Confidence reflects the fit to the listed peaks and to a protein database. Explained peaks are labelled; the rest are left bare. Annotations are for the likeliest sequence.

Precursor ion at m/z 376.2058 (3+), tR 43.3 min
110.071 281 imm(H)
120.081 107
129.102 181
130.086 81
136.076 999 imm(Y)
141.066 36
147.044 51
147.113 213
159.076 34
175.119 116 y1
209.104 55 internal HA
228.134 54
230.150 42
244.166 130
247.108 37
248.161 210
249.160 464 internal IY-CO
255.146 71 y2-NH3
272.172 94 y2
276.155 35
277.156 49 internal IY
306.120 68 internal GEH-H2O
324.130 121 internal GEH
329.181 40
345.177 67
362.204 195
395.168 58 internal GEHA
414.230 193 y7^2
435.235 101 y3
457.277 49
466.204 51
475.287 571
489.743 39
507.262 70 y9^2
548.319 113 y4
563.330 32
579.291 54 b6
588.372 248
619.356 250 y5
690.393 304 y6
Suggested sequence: IGEHAAIYPR
Estimated confidence: very high, 99%
Runners-up: none close
Mods: none; Monoisotopic mass: 1125.5931 Da; Precursor mass error: +2.2 ppm; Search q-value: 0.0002

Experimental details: enzyme=trypsin. Spectra were recorded on Orbitrap Exploris 480 using HCD fragmentation.